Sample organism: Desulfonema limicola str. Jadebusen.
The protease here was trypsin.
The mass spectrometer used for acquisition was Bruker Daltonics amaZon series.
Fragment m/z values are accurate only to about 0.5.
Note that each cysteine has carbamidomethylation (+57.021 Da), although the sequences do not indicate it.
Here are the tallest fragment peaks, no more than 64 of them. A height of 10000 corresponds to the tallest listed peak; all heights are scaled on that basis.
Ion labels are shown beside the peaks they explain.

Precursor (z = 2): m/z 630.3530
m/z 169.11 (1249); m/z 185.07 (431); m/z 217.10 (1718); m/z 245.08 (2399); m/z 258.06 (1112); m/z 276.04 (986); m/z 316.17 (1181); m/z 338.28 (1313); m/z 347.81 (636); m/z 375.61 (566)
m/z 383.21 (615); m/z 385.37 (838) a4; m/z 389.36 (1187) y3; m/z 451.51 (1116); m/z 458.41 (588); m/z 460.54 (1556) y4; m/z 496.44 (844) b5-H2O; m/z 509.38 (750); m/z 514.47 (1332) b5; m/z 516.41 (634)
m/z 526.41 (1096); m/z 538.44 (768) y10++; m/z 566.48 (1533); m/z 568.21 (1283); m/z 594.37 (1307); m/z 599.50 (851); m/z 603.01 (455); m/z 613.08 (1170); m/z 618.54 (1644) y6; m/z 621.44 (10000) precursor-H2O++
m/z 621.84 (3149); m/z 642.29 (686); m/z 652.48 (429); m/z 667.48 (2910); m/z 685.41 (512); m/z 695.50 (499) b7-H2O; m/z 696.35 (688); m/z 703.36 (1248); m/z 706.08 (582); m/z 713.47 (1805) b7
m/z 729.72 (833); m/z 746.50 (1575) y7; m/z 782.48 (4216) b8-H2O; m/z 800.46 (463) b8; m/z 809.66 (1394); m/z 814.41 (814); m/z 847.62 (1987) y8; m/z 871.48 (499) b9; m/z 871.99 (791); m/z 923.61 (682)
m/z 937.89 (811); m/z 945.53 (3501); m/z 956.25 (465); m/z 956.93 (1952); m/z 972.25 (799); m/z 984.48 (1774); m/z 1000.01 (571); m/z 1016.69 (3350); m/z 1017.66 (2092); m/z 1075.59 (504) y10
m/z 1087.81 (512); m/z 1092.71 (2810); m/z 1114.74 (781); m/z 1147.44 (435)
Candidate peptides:
* ALDLTQASAIEK (prob. 0.99)
Elemental formula: C54H94N14O20 | Bonds covered: 7 of 11 | Source protein: Malate dehydrogenase (mdh, A0A975B9P4) | Residues: 43-54 | Species: Desulfonema limicola